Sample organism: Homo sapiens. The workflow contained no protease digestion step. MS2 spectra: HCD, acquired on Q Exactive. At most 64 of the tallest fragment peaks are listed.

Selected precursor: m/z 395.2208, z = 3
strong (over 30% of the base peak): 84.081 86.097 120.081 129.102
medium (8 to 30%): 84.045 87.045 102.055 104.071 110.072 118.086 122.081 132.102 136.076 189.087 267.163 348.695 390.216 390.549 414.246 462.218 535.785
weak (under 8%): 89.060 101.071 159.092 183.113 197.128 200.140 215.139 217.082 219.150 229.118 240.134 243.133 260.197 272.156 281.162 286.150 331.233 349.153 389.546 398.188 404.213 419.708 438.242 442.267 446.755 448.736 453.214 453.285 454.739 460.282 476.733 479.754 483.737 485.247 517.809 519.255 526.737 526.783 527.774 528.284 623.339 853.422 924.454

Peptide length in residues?
Residue count: 9.

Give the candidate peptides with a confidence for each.
REKFYEAKL
ID confidence: near certain, 99%
Other contenders: nothing close

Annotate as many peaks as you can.
132.102 = y(1), 260.197 = y(2), 331.233 = y(3), 460.282 = y(4), 623.339 = y(5), 286.150 = b(2), 414.246 = b(3), 281.162 = b(4)++, 853.422 = b(6), 924.454 = b(7), 526.783 = b(8)++, 442.267 = y(4)-H2O, 272.156 = b(4)-H2O++, 389.546 = precursor-NH3+++, 200.140 = int. AK, 84.045 = imm. E-H2O, 84.081 = imm. K-NH3, 86.097 = imm. L/I, 102.055 = imm. E, 120.081 = imm. F, 136.076 = imm. Y

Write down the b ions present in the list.
b2, b3, b4, b6, b7 and b8.

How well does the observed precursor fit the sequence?
Taking 395.2205 as the calculated m/z, the error equals +0.7 ppm.

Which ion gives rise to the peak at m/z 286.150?
Peak at m/z 286.150, assigned b(2): the first 2 residues (RE), charge 1+.